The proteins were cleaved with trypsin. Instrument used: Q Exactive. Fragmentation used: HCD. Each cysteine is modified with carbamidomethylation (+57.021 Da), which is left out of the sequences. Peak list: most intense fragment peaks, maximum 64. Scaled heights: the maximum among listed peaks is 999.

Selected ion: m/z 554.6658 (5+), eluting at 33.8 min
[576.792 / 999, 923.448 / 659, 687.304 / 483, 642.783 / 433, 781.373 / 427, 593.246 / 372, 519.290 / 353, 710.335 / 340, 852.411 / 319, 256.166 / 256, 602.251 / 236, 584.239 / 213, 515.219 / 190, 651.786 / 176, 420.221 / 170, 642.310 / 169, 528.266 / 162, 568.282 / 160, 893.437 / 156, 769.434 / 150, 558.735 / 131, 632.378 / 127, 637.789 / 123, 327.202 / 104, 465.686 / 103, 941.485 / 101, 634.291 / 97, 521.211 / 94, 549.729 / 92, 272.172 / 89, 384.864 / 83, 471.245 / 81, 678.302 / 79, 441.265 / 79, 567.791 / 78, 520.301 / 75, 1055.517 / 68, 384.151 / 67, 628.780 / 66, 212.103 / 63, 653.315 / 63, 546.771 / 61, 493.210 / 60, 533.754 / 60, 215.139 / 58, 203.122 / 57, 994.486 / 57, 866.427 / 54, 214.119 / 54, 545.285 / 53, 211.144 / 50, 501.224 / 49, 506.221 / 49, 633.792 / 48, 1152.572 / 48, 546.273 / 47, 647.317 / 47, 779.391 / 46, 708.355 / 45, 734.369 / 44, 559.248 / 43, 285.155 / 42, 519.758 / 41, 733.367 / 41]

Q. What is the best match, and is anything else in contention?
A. TMHGHDHNVSSVAIMPNGDHIVSASR
How sure: 0.99
Not ruled out: -

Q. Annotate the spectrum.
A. PN internal = 212.103 | NV internal = 214.119 | PNGD internal = 384.151 | y11+++ = 384.864 | y4 = 420.221 | b8++ = 465.686 | y9++ = 471.245 | b9-H2O++ = 506.221 | b9++ = 515.219 | y5 = 519.290 | y10-NH3++ = 519.758 | PNGDH internal = 521.211 | y10++ = 528.266 | b10-H2O++ = 549.729 | b10++ = 558.735 | y11-H2O++ = 567.791 | y11-NH3++ = 568.282 | y11++ = 576.792 | b11-H2O++ = 593.246 | b11++ = 602.251 | y6 = 632.378 | y12-NH3++ = 633.792 | PNGDHI internal = 634.291 | y12++ = 642.310 | b12-H2O++ = 642.783 | b12++ = 651.786 | b13-H2O++ = 678.302 | b13++ = 687.304 | y14++ = 734.369 | y7 = 769.434 | y9 = 941.485 | y10 = 1055.517 | y11 = 1152.572
Likely co-fragmented peptide: ALAAAGYDVEK (2+), giving b3 = 256.166 | b4 = 327.202 | y5 = 653.315 | y6 = 710.335 | y7 = 781.373 | y8 = 852.411 | y9 = 923.448